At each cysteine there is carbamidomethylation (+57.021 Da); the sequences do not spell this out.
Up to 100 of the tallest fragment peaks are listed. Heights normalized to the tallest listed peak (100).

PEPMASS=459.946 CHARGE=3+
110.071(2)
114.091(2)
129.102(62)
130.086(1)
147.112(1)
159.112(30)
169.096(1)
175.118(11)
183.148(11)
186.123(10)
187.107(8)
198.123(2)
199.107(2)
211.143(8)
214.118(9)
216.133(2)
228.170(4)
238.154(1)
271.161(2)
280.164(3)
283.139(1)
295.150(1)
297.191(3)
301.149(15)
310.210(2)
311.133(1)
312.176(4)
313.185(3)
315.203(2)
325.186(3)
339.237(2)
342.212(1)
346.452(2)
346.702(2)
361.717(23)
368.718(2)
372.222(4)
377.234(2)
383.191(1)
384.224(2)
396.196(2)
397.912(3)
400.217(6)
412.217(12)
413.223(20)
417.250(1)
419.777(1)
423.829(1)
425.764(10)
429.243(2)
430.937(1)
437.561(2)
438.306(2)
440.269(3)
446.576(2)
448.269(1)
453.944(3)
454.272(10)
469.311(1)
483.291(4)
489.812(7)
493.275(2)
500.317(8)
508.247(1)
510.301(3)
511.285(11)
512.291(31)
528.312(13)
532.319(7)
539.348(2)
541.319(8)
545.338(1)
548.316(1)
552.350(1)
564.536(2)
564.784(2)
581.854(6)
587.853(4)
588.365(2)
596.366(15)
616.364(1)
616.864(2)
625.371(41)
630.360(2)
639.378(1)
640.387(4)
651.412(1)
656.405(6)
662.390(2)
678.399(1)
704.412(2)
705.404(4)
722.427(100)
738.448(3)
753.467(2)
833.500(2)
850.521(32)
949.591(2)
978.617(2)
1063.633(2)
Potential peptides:
1. KSVNVKPLVTHR, 99%
PTMs: none | Monoisotopic mass: 1376.8252 Da | Source protein: Sorbitol dehydrogenase (SORD, Q00796) | Species: Homo sapiens | Measured neutral mass: 1376.816 Da | Order not fixed by the main ion series: K1-S2
Fragment assignments: 110.07 H immonium, 159.11 SV-CO internal, 169.10 SV-H2O internal, 175.12 y1, 183.15 PL-CO internal, 186.12 VN-CO internal, 187.11 SV internal, 198.12 b2-H2O, 199.11 b2-NH3, 211.14 PL internal, 214.12 VN internal, 216.13 b2, 228.17 VK internal, 283.14 SVN-H2O internal, 295.15 y2-NH3, 297.19 b3-H2O, 301.15 SVN internal, 310.21 PLV internal, 312.18 y2, 313.19 VNV internal, 315.20 b3, 339.24 KPL internal, 342.21 NVK internal, 361.72 y6++, 368.72 b7-NH3++, 377.23 b7++, 396.20 y3-NH3, 400.22 SVNV internal, 412.22 b4-NH3, 413.22 y3, 417.25 y7-NH3++, 425.76 y7++, 429.24 b4, 438.31 VKPL internal, 453.94 parent-H2O+++, 454.27 parent-NH3+++, 500.32 a5, 510.30 b5-H2O, 511.29 b5-NH3, 512.29 y4, 528.31 b5, 532.32 y9++, 548.32 PLVTH internal, 581.85 y10++, 616.36 y11-H2O++, 616.86 y11-H2O++ iso1, 625.37 y5, 639.38 b6-NH3, 656.41 b6, 704.41 y6-H2O, 705.40 y6-NH3, 722.43 y6, 833.50 y7-NH3, 850.52 y7, 949.59 y8, 1063.63 y9

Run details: Sample species: Homo sapiens. Fragmentation mode: HCD.